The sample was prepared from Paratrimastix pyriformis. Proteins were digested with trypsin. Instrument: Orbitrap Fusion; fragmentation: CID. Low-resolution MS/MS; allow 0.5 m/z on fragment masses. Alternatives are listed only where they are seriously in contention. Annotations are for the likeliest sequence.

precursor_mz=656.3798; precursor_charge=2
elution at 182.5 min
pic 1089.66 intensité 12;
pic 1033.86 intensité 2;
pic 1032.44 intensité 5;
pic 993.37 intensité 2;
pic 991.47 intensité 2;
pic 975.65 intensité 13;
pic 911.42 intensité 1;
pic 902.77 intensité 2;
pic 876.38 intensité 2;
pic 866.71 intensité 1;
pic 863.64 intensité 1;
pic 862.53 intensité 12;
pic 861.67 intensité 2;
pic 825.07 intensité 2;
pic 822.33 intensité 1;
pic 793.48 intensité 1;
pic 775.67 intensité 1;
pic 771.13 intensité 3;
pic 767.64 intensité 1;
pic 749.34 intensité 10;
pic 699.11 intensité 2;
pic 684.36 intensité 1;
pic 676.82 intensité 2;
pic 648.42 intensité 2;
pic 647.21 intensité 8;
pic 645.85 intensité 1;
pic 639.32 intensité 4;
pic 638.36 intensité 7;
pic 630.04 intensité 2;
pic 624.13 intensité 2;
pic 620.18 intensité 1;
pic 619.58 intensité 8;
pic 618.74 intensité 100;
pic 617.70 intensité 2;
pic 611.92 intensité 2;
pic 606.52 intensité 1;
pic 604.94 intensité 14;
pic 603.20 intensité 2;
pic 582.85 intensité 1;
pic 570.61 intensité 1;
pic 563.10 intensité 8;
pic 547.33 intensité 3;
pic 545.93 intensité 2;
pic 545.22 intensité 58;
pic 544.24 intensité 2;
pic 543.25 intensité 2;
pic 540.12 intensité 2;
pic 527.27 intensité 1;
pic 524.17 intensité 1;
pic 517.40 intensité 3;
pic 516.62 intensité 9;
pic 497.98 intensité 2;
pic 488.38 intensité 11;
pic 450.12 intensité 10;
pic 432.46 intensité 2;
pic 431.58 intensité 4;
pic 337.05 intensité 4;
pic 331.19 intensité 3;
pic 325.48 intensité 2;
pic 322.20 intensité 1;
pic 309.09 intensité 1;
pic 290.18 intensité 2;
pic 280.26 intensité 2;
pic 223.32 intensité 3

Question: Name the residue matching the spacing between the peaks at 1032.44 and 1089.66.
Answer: The gap comes to 57.22. The residue that fits is glycine (G), residue mass 57.02.

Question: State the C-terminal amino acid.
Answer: It is glycine (G).

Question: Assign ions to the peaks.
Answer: 545.22 -> b3-H2O, 975.65 -> b7, 1089.66 -> b9, 862.53 -> b6, 749.34 -> y8 or b5, 450.12 -> y5, 647.21 -> p-H2O(2+), 1032.44 -> b8, 337.05 -> y4, 863.64 -> b6 M+1

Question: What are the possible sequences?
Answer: (+229.16)-SFVSVILGGFG
Est. probability: 99%

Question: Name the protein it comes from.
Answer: NAD(P) transhydrogenase, mitochondrial (PAPYR_8461, B0F474), residues 299 to 309.

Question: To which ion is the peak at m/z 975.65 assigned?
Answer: The signal at m/z 975.65 corresponds to b7, namely the first 7 residues (SFVSVIL), charge 1+.